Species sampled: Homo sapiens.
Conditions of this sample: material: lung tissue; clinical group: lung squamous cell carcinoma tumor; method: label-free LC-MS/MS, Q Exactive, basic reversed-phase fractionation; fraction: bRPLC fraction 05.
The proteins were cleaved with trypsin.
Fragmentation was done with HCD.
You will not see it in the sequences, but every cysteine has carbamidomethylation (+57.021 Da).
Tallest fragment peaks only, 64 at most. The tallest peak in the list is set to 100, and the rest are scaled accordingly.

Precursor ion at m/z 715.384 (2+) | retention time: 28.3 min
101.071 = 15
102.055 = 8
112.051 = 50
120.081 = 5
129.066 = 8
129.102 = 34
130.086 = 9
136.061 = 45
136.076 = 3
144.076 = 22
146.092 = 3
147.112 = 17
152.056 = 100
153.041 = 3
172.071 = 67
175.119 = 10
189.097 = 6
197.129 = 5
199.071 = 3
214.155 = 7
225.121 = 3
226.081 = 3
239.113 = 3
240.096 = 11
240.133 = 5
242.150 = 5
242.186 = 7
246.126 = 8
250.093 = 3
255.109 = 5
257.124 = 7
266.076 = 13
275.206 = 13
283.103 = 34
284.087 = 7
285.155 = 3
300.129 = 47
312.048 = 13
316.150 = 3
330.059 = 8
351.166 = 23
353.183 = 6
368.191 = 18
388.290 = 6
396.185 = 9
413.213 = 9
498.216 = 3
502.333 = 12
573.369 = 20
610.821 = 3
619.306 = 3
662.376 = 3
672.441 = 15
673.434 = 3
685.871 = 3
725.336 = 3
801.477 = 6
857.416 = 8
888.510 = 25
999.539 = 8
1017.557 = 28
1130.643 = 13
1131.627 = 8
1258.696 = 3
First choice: [Carbamyl]-QQIESEVANLKK
Confidence: 0.99
Mods: carbamylation on the N-terminus
Monoisotopic mass: 1428.7573 Da
Intensity explained: 52%
Backbone bonds with an ion: 11 of 11
From protein: COP9 signalosome complex subunit 7a (COPS7A, Q9UBW8)
Protein positions: 207-218
Organism: Homo sapiens
Residues the ladder does not order: none
Fragment ions:
101.071 = 15 <imm(Q)>
102.055 = 8 <imm(E)>
112.051 = 50 <unknown>
120.081 = 5 <unknown>
129.066 = 8 <unknown>
129.102 = 34 <y1-H2O>
130.086 = 9 <y1-NH3>
136.061 = 45 <unknown>
136.076 = 3 <unknown>
144.076 = 22 <a1>
146.092 = 3 <unknown>
147.112 = 17 <y1>
152.056 = 100 <unknown>
153.041 = 3 <unknown>
172.071 = 67 <b1>
175.119 = 10 <unknown>
189.097 = 6 <unknown>
197.129 = 5 <unknown>
199.071 = 3 <unknown>
214.155 = 7 <int(QI-CO)>
225.121 = 3 <unknown>
226.081 = 3 <unknown>
239.113 = 3 <unknown>
240.096 = 11 <unknown>
240.133 = 5 <unknown>
242.150 = 5 <int(QI)>
242.186 = 7 <int(LK)>
246.126 = 8 <unknown>
250.093 = 3 <unknown>
255.109 = 5 <unknown>
257.124 = 7 <unknown>
266.076 = 13 <unknown>
275.206 = 13 <y2>
283.103 = 34 <b2-NH3>
284.087 = 7 <unknown>
285.155 = 3 <int(VAN)>
300.129 = 47 <b2>
312.048 = 13 <unknown>
316.150 = 3 <int(SEV)>
330.059 = 8 <unknown>
351.166 = 23 <unknown>
353.183 = 6 <unknown>
368.191 = 18 <unknown>
388.290 = 6 <y3>
396.185 = 9 <b3-NH3>
413.213 = 9 <b3>
498.216 = 3 <unknown>
502.333 = 12 <y4>
573.369 = 20 <y5>
610.821 = 3 <unknown>
619.306 = 3 <unknown>
662.376 = 3 <unknown>
672.441 = 15 <y6>
673.434 = 3 <unknown>
685.871 = 3 <unknown>
725.336 = 3 <unknown>
801.477 = 6 <y7>
857.416 = 8 <unknown>
888.510 = 25 <y8>
999.539 = 8 <y9-H2O>
1017.557 = 28 <y9>
1130.643 = 13 <y10>
1131.627 = 8 <unknown>
1258.696 = 3 <y11>